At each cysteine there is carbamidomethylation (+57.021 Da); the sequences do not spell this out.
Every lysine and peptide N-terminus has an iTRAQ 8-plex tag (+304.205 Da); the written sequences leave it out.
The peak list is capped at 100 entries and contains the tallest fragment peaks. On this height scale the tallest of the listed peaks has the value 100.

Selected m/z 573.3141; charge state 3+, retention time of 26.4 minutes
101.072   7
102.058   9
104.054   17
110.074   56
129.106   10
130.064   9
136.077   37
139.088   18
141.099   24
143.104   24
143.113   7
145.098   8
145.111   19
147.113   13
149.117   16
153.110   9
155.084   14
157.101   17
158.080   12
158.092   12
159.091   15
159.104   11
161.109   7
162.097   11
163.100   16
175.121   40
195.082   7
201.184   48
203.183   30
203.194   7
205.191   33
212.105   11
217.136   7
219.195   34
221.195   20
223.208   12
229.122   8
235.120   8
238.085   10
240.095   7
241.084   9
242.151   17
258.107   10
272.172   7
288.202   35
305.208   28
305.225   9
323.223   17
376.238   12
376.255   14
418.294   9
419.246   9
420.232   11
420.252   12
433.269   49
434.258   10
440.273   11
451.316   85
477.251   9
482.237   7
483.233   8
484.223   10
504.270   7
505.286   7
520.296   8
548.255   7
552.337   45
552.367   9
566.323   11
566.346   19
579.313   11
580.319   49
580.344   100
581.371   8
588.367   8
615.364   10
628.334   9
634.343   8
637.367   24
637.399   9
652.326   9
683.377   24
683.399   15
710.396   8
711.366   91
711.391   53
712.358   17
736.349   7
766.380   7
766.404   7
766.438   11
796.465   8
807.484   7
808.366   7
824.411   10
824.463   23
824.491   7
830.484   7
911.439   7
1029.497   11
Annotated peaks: 451.32 (y1), 566.35 (y2), 766.44 (y4), 376.26 (b1), 433.27 (b2), 580.34 (b3), 711.39 (b4), 824.46 (b5), 634.34 (y8-H2O 2+), 552.34 (a3), 101.07 (imm(Q)), 104.05 (imm(M))
Candidate peptides:
  AGFMLQEADK | firm
Modified residues: only the fixed ones; Elemental formula: C62[13C]14H124N18[15N]2O22S; Calculated monoisotopic mass: 1716.9330 Da; Explained intensity: 25%; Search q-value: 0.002; Species: Felis catus

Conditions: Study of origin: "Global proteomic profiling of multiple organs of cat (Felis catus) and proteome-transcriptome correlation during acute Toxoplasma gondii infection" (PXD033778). Origin (species): Felis catus. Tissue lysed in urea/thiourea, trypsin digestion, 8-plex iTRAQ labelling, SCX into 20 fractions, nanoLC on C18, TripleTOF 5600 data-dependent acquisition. The peptides come from proteins digested with trypsin. Spectrometer: TripleTOF 5600.